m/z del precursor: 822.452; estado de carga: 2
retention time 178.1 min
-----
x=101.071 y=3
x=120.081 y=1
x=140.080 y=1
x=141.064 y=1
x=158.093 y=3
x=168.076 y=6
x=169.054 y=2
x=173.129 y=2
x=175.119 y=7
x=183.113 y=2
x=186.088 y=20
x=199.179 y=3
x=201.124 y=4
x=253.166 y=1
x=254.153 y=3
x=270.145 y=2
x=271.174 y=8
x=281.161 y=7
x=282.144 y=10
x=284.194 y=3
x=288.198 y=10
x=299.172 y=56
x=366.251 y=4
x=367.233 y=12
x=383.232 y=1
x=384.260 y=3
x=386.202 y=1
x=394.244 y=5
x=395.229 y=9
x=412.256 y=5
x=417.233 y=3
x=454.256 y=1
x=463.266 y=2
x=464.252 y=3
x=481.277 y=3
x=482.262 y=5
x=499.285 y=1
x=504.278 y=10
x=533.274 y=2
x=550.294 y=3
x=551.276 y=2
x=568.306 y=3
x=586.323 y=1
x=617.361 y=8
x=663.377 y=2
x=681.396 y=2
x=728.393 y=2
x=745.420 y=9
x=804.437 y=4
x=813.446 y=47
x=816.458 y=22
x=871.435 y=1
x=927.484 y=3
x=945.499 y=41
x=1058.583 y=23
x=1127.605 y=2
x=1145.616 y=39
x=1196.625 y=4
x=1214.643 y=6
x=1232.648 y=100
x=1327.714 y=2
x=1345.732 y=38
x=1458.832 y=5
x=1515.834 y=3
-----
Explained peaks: 101.07 a1, 158.09 a2, 168.08 b2-H2O, 173.13 internal IS-CO, 175.12 y1, 183.11 internal IS-H2O, 186.09 b2, 201.12 internal IS, 271.17 a3, 281.16 b3-H2O, 282.14 b3-NH3, 299.17 b3, 384.26 a4, 394.24 b4-H2O, 395.23 b4-NH3, 412.26 b4, 464.25 y8-H2O++, 481.28 b5-H2O, 482.26 b5-NH3, 499.29 b5, 504.28 y4, 568.31 b6-H2O, 586.32 b6, 617.36 y5, 681.40 b7-H2O, 728.39 y6-NH3, 745.42 y6, 813.45 parent-H2O++, 816.46 y7, 927.48 y8-H2O, 945.50 y8, 1058.58 y9, 1127.61 y10-H2O, 1145.62 y10, 1214.64 y11-H2O, 1232.65 y11, 1327.71 y12-H2O, 1345.73 y12, 1515.83 y14
Best match: QGLISSIEAQLSELR
Conf.: secure, 99%
PTMs: none; Backbone bonds with an ion: 12 of 14; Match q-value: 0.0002; Protein's organism: Homo sapiens; Cleavage: one end was not made by the enzyme

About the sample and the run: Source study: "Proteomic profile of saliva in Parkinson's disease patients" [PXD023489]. The sample is from Homo sapiens. The study asks whether the salivary proteome differs between Parkinson's disease patients and age- and sex-matched healthy controls, as a potential source of biomarkers. Saliva from 24 patients and 15 controls was analysed by label-free LC-MS/MS, and upstream regulators were predicted. Recorded for this sample: material: saliva. Proteins were cut into peptides with trypsin. Run on Q Exactive.